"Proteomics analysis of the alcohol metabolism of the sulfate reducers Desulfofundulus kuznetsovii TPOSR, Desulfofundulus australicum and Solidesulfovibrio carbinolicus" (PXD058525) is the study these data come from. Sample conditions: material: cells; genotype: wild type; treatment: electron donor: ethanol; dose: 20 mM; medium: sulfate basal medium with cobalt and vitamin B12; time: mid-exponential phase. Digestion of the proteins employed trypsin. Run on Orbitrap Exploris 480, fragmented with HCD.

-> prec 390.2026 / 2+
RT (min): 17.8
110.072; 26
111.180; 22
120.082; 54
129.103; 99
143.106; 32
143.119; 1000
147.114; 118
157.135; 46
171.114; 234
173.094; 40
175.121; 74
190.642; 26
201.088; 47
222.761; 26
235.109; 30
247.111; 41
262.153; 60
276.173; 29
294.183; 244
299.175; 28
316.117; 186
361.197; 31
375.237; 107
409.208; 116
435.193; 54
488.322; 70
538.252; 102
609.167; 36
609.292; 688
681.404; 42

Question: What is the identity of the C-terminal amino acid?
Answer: The residue is lysine (K).

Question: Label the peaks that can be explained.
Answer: a_2 143.119 | y_5 609.292 | y_2 294.183 | b_2 171.114 | int. AED 316.117 | y_1 147.114 | y_3 409.208 | y_4 538.252 | y_1-18 129.103 | immonium F 120.082 | int. AE 201.088 | int. AE-28 173.094 | y_2-18 276.173

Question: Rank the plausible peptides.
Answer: GLAEDFK, probability 0.99

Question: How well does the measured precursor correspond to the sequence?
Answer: The error is +5.8 ppm, given a calculated m/z of 390.2003.

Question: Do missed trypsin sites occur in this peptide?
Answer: Zero missed sites.

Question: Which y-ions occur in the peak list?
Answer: y1, y2, y3, y4 and y5.